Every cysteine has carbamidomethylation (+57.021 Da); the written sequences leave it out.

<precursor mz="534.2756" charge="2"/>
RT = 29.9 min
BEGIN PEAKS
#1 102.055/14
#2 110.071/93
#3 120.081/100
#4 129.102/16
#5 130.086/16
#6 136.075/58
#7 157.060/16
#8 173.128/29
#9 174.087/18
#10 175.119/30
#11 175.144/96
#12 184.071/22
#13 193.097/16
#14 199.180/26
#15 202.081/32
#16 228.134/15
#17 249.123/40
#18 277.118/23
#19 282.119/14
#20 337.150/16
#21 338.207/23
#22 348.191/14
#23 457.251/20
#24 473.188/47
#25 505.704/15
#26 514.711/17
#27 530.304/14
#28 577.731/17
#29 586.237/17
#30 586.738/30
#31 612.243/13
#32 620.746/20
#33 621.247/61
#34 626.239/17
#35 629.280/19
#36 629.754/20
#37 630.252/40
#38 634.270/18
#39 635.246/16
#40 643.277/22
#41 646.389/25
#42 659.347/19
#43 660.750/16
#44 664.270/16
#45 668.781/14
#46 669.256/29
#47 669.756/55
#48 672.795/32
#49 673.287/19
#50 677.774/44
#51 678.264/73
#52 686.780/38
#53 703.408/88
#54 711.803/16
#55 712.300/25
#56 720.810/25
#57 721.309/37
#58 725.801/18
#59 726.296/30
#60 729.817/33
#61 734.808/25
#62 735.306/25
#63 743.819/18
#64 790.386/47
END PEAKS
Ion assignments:
| m/z | ion |
|---|---|
| 175.119 | y1 |
| 646.389 | y6 |
| 703.408 | y7 |
| 202.081 | b3 |
| 184.071 | b3-H2O |
| 174.087 | a3 |
| 136.075 | immonium Y |
First choice: GSGYGLGLSTR (prob. 0.90)
Modified residues: none | Calculated mass: 1066.5407 Da | Error: -3.8 ppm | Matched intensity: 14% | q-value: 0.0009 | Taxon: Mycobacterium tuberculosis | Residues the ladder does not order: G1-G3, L6-T10

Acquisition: Species listed for the study: Homo sapiens and Mycobacterium tuberculosis H37Rv. Proof-of-concept study testing whether pulmonary tuberculosis can be diagnosed from exhaled breath condensate (EBC) by detecting Mycobacterium tuberculosis lipids, lipoarabinomannan and proteins. Label-free proteomics compared individual EBCs from smear-positive adult TB patients and culture- or smear-positive children with healthy adults, healthy children and adults with bacterial pneumonia, and followed some children during anti-TB treatment. The sample: material: exhaled breath condensate; extract: total protein, trypsin digest. The sample was digested using trypsin. Measurements were performed with Q Exactive HF-X as the instrument.